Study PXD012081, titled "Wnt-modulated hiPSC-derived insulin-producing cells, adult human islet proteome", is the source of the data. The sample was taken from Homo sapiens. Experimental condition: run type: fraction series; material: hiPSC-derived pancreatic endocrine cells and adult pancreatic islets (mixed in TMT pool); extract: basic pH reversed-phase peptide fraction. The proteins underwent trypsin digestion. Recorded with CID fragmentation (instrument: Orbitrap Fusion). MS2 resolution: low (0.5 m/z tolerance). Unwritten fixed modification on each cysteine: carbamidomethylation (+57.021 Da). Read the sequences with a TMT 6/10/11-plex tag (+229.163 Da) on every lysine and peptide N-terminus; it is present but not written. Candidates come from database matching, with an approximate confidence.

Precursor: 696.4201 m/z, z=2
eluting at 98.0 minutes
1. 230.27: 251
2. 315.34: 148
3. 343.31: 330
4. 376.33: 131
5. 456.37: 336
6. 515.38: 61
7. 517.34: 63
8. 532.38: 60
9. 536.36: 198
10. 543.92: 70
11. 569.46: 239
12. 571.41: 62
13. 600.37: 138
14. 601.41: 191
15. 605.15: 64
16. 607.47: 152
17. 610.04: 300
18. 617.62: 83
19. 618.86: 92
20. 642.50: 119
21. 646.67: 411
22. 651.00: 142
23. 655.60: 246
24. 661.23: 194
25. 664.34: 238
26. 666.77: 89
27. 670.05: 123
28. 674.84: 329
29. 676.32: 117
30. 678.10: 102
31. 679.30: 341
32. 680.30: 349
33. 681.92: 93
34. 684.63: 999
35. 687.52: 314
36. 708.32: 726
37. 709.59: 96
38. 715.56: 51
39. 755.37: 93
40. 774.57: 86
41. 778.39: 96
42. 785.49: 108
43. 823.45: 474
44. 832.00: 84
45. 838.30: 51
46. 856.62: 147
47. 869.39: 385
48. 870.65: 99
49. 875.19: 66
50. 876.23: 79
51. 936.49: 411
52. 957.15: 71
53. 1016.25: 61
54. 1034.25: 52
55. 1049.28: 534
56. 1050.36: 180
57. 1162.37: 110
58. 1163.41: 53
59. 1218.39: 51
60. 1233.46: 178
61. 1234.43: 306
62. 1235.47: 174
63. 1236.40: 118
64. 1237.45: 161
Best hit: ILLDTACK (prob. 99%)
Mods: only the fixed ones
Elemental formula: C56[13C]8H112N12[15N]2O17S
Theoretical neutral mass: 1390.8260 Da
Matched intensity: 30%
Cleavages seen: 7 of 7
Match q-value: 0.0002
Measured neutral mass: 1390.826 Da
Order taken from the database: none
Peak identities: 376.33 = y1, 536.36 = y2, 607.47 = y3, 708.32 = y4, 823.45 = y5, 936.49 = y6, 343.31 = b1, 456.37 = b2, 569.46 = b3, 785.49 = b5, 856.62 = b6, 315.34 = a1, 687.52 = precursor-H2O^2